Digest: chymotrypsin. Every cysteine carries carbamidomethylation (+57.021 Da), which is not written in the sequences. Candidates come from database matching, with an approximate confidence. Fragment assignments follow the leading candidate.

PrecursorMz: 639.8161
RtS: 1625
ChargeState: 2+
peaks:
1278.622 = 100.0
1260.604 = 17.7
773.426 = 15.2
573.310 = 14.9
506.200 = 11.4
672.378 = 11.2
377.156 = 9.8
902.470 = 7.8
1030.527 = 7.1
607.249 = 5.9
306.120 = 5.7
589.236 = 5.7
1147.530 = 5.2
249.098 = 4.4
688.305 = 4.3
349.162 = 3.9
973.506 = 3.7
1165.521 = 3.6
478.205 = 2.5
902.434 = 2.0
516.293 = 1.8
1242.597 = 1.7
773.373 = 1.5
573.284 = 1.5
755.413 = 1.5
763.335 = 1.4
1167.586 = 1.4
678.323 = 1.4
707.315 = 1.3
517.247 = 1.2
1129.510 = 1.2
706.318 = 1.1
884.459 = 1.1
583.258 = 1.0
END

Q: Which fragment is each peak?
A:
mz,ion
516.293,y(5)
573.310,y(6) +G
672.378,y(7) +V
773.426,y(8) +T
902.470,y(9) +E
973.506,y(10) +A
1030.527,y(11) +G
1167.586,y(12) +H
249.098,b(2) +(pyro)-QH
306.120,b(3) +G
377.156,b(4) +A
506.200,b(5) +E
607.249,b(6) +T
706.318,b(7) +V
763.335,b(8) +G
517.247,b(10)^2 +NR
1147.530,b(12) +GG
755.413,y(8)-H2O
884.459,y(9)-H2O
589.236,b(6)-H2O
688.305,b(7)-H2O
1129.510,b(12)-H2O
349.162,a(4)
478.205,a(5)
678.323,a(7)
1278.622,prec

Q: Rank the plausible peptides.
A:
1. (pyro)-QHGAETVGNRGGL (99%)

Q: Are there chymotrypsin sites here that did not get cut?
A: None present.

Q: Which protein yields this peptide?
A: Serine/threonine-protein phosphatase BSU1 (BSU1, Q9LR78), residues 427 to 439 (shared; other genes: 2).